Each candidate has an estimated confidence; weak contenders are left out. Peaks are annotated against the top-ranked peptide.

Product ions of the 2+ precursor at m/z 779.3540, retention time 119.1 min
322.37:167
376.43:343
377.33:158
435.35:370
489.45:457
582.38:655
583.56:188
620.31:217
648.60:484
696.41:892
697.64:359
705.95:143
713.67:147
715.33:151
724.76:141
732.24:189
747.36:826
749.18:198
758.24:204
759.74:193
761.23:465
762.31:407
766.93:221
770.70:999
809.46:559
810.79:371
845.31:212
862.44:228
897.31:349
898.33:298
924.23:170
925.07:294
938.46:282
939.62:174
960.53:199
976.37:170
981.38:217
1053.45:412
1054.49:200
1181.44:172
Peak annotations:
mz,ion
322.37,y(2)
435.35,y(3)
582.38,y(4)
583.56,y(4) isotope
620.31,b(5)
648.60,y(10)++
696.41,y(5)
705.95,y(11)++
732.24,b(6)-NH3
770.70,prec-H2O++
809.46,y(6)
845.31,b(7)-NH3
862.44,b(7)
938.46,y(7)
939.62,y(7) isotope
976.37,b(8)
1053.45,y(8)
1054.49,y(8) isotope
Top candidate: FDNQDELNFLM(ox)R
Reliability: very high
Could also be: none
Theoretical neutral mass: 1556.6929 Da
Cleavages seen: 9 of 11
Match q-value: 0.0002
Precursor neutral mass: 1556.693 Da

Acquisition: Origin (species): Mus musculus. Recorded for this sample: strain: C2C12; material: myoblast cells; treatment: APEX-galectin-1 proximity labeling; extract: streptavidin enrichment of biotinylated proteins. Cleavage enzyme: trypsin. Fragmentation by CID; spectra measured on Orbitrap Fusion. Fragments were measured at unit resolution, so match them within 0.5 m/z.